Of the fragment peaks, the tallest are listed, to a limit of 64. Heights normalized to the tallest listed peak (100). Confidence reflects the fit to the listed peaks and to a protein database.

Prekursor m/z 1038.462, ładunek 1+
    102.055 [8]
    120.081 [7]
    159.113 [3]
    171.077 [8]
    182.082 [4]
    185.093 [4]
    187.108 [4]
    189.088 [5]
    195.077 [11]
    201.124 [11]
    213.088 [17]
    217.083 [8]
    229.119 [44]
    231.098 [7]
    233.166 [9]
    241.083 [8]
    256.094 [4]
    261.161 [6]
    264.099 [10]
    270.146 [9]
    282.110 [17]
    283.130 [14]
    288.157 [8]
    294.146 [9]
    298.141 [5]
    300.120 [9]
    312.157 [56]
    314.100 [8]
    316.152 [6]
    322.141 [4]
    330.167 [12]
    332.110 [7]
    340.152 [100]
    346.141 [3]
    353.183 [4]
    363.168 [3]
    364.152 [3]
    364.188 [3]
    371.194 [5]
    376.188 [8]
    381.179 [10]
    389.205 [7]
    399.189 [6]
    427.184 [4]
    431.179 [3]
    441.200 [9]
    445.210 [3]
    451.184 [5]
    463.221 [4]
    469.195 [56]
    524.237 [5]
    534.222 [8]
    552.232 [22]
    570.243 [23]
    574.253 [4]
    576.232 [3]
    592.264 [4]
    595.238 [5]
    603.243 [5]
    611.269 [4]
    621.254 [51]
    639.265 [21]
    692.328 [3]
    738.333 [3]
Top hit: (pyro)-QEVETSVTY
Match confidence: confident
Could also be: none
Molecular formula: C45H67N9O19
Theoretical neutral mass: 1037.4553 Da
Intensity explained: 63%
Backbone bonds with an ion: 6 of 8
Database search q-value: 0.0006
From protein: Cytochrome b5 type B (CYB5B, O43169)
Taxon: Homo sapiens
Neutral mass: 1037.455 Da
Peak annotations: 182.082 (y1+ +Y) | 283.130 (y2+ +T) | 241.083 (b2+ +(pyro)-QE) | 340.152 (b3+ +V) | 469.195 (b4+ +E) | 570.243 (b5+ +T) | 364.188 (y3-H2O+) | 451.184 (b4-H2O+) | 552.232 (b5-H2O+) | 639.265 (b6-H2O+) | 738.333 (b7-H2O+) | 213.088 (a2+) | 312.157 (a3+) | 441.200 (a4+) | 159.113 (SV-CO internal) | 171.077 (TS-H2O internal) | 187.108 (SV internal) | 189.088 (TS internal) | 201.124 (VT internal) | 229.119 (EV internal) | 231.098 (ET internal) | 270.146 (TSV-H2O internal) | 288.157 (TSV internal) | 330.167 (VET internal) | 389.205 (TSVT internal) | 102.055 (Imm-E)

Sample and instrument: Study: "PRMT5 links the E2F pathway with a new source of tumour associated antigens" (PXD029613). The sample under study is from Homo sapiens. Experimental condition: strain: HCT116; material: colon cancer cells. Digestion enzyme: none used. The peptides were measured on Orbitrap Fusion Lumos.